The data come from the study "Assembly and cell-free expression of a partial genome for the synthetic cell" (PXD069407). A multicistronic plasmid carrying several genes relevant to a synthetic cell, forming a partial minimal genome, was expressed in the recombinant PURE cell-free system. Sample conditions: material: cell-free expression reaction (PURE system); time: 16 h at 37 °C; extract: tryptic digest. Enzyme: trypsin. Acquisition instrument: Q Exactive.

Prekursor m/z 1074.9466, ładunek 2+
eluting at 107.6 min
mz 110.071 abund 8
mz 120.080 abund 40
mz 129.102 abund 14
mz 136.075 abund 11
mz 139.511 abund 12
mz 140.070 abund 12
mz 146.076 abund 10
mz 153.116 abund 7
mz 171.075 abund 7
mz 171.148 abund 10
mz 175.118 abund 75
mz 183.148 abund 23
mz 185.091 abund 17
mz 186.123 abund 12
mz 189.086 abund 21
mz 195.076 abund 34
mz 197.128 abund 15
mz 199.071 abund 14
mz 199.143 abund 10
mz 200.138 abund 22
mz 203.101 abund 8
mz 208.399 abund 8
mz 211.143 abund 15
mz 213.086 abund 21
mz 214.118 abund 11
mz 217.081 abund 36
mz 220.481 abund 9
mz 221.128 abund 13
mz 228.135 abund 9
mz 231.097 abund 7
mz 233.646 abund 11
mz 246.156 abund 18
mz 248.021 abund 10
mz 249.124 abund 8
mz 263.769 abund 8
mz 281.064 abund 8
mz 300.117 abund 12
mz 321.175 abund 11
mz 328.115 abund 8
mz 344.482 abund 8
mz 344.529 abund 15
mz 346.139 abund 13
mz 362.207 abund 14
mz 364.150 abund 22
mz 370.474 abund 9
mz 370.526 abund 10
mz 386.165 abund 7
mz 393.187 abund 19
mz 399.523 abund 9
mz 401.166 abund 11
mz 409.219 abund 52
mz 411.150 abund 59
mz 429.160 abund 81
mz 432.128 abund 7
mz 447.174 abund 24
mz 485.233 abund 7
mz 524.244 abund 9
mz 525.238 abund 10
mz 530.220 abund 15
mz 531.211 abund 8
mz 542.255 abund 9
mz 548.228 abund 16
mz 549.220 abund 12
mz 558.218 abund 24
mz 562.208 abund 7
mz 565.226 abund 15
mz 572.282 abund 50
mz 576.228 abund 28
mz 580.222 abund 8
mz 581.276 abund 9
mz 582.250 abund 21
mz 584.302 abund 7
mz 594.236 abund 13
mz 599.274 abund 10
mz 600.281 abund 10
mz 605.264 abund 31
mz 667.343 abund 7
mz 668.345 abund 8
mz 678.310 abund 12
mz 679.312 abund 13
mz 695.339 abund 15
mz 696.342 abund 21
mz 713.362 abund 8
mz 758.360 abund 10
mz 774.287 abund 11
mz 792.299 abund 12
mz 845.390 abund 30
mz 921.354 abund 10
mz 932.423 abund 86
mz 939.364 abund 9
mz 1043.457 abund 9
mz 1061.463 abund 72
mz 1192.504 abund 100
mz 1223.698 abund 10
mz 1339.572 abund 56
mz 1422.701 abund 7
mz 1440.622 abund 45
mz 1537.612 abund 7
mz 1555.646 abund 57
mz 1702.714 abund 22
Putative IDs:
* ETDTFDTFMESSWYYAR (confidence 99%)
Modifications: none
Error: +0.2 ppm
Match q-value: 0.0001
Protein match: Leucine--tRNA ligase (leuS, Q8XBN8)
Protein positions: 486-502
Matched peaks:
175.118 → y1
246.156 → y2
409.219 → y3
572.282 → y4
758.360 → y5
845.390 → y6
932.423 → y7
1061.463 → y8
1192.504 → y9
1339.572 → y10
1440.622 → y11
1555.646 → y12
1702.714 → y13
231.097 → b2
447.174 → b4
594.236 → b5
1043.457 → y8-H2O
213.086 → b2-H2O
328.115 → b3-H2O
429.160 → b4-H2O
576.228 → b5-H2O
792.299 → b7-H2O
939.364 → b8-H2O
203.101 → a2
189.086 → int TD-CO
199.071 → int TD-H2O
217.081 → int TD
221.128 → int TF-CO
249.124 → int TF
346.139 → int DTF-H2O
364.150 → int DTF
120.080 → F immonium
136.075 → Y immonium